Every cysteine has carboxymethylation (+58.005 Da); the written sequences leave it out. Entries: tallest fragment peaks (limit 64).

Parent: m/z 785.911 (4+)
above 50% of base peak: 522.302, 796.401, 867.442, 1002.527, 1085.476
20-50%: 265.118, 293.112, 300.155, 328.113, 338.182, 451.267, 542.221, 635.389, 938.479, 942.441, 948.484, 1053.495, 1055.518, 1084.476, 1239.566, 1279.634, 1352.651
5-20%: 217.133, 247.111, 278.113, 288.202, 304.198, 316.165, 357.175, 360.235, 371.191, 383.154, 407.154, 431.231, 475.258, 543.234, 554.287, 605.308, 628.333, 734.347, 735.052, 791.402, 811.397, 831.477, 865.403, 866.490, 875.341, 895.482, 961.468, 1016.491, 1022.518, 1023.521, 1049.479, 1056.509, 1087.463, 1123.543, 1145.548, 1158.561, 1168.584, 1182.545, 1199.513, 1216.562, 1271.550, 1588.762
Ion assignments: y(2) +IR 288.202 | y(3) +Y 451.267 | y(4) +A 522.302 | y(5) +I 635.389 | y(6) +C 796.401 | y(7) +A 867.442 | y(8) +A 938.479 | y(9) +D 1053.495 | y(10) +E 1182.545 | y(11) +G 1239.566 | y(12) +I 1352.651 | y(14) +HV 1588.762 | y(17)++ +PHV 961.468 | b(20)+++ 735.052 | b(8)-H2O++ 431.231 | IGE internal 300.155
Best match: NSKPIHTTILNPHVHVIGEDAACIAYIR 90%
Calculated monoisotopic mass: 3139.6237 Da | Cleavages seen: 13 of 27 | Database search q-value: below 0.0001 | Stretches of unproven order: N1-N11, P12-V14, H15-V16, I27-R28

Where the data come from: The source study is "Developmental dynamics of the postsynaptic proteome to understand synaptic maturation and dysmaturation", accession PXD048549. Organisms in this study: Callithrix jacchus and Mus musculus. Sample details: health: normal; time: adult; extract: postsynaptic density fraction. Digestion was done with trypsin. Setup: Q Exactive HF-X, HCD.